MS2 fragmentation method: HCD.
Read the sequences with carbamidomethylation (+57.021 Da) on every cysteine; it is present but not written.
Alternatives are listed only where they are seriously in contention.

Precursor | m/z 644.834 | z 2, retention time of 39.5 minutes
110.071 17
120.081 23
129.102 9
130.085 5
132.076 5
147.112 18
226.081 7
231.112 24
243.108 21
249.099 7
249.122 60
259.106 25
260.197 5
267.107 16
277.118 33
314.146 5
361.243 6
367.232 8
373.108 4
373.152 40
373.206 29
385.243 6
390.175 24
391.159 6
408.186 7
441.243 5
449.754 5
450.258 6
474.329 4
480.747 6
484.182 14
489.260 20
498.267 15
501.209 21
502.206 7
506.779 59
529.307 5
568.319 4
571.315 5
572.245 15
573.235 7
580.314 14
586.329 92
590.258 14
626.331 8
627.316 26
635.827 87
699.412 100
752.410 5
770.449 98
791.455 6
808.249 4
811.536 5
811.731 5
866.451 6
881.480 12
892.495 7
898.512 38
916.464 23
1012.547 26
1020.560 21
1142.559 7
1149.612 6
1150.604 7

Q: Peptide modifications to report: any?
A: No reportable modification.

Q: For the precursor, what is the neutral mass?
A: It comes to 1287.653 Da, via (m/z − 1.00728) × 2.

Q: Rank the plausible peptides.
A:
#1 EFNQALGRPEK (confidence 99%)

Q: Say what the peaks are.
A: {"immonium F": 120.08, "y1-H2O+": 129.10, "y1-NH3+": 130.09, "y1+": 147.11, "int. NQ": 243.11, "a2+": 249.12, "b2-H2O+": 259.11, "b2+": 277.12, "int. NQA": 314.15, "b3-H2O+": 373.15, "y3+": 373.21, "int. FNQ": 390.18, "b3+": 391.16, "y8-NH3++": 441.24, "y8++": 449.75, "y8++ M+1": 450.26, "y9-NH3++": 498.27, "b4-H2O+": 501.21, "y9++": 506.78, "y4+": 529.31, "y5-H2O+": 568.32, "b5-H2O+": 572.25, "b5-NH3+": 573.24, "y10++": 580.31, "y5+": 586.33, "b5+": 590.26, "p-H2O++": 635.83, "y6+": 699.41, "y7+": 770.45, "y8-NH3+": 881.48, "y8+": 898.51, "b8+": 916.46, "y9+": 1012.55, "b10+": 1142.56}